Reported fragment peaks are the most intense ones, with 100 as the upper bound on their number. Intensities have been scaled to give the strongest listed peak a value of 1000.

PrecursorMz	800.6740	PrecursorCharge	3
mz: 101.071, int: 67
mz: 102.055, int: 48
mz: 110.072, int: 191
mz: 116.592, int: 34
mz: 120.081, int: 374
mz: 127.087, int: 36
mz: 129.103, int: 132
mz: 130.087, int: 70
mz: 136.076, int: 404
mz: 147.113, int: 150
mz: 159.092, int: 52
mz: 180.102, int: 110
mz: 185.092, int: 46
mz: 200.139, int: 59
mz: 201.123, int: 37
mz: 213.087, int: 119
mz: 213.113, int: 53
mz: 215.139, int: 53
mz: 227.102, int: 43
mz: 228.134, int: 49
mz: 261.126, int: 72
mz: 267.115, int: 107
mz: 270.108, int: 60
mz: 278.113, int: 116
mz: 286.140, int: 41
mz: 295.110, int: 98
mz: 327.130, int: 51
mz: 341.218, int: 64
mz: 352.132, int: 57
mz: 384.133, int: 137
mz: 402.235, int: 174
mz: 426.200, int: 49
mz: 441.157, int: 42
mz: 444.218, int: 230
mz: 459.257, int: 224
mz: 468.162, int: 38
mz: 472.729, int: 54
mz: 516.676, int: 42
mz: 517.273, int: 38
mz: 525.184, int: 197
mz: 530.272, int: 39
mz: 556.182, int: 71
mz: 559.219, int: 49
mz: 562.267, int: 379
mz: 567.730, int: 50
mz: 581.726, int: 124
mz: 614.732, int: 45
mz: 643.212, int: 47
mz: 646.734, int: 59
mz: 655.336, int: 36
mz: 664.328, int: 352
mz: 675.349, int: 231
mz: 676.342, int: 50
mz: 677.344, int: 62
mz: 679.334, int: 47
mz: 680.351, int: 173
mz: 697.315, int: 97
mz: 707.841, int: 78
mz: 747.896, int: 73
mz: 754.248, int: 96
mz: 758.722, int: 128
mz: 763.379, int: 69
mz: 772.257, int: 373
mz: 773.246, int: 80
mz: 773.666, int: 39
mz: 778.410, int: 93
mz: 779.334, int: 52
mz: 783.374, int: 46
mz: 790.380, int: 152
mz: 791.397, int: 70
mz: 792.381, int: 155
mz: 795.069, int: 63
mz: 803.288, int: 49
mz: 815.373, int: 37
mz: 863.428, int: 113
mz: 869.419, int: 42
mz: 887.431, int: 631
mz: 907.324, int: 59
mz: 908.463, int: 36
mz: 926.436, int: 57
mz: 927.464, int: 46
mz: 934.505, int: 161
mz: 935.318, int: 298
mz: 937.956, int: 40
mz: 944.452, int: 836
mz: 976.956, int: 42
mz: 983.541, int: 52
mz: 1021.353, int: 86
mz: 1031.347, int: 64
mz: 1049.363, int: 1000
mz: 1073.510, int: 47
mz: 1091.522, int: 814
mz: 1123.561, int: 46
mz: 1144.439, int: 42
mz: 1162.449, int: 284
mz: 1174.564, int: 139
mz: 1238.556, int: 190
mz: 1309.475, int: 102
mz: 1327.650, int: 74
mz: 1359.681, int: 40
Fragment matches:
m/z 102.06: imm E
m/z 110.07: imm H
m/z 120.08: imm F
m/z 129.10: y1-H2O
m/z 130.09: y1-NH3
m/z 136.08: imm Y
m/z 147.11: y1
m/z 185.09: PD-CO internal
m/z 200.14: NI-CO internal
m/z 213.09: PD internal
m/z 228.13: NI internal
m/z 261.13: IM[+15.9949] internal
m/z 267.12: M[+15.9949]F-CO internal
m/z 270.11: GPD internal
m/z 278.11: YN internal
m/z 295.11: M[+15.9949]F internal
m/z 352.13: M[+15.9949]FG internal
m/z 384.13: b3
m/z 402.24: y4
m/z 441.16: b4
m/z 444.22: y9++
m/z 459.26: y5
m/z 468.16: b8++
m/z 472.73: y10++
m/z 516.68: b9-NH3++
m/z 525.18: b9++
m/z 556.18: b5
m/z 562.27: y6
m/z 581.73: b10++
m/z 643.21: b6
m/z 646.73: b11-NH3++
m/z 675.35: y7
m/z 754.25: b7-H2O
m/z 772.26: b7
m/z 779.33: p-CH4SO+++
m/z 790.38: y8
m/z 869.42: y9-H2O
m/z 887.43: y9
m/z 907.32: a8
m/z 926.44: y10-H2O
m/z 935.32: b8
m/z 944.45: y10
m/z 1031.35: b9-H2O
m/z 1049.36: b9
m/z 1073.51: y11-H2O
m/z 1091.52: y11
m/z 1144.44: b10-H2O
m/z 1162.45: b10
m/z 1174.56: y12-CH4SO
m/z 1238.56: y12
m/z 1309.48: b11
Putative peptide: DMHGDSEYNIM[+15.9949]FGPDICGPGTK - very high
Chemical formula: C101H150N26O36S3; Calculated mass: 2398.9868 Da; Error: +5.6 ppm; Observed mass: 2399.000 Da; Order not fixed by the main ion series: D1-H3, P19-T21

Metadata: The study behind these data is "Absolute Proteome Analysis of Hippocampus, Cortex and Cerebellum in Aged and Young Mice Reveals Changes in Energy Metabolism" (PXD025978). Taxon: Mus musculus. Recorded for this sample: strain: C57BL/10J; extract: SDS lysate, MED FASP LysC and trypsin digest. Protease: trypsin. The fragmentation method was HCD, and the measurements were made on Q Exactive HF.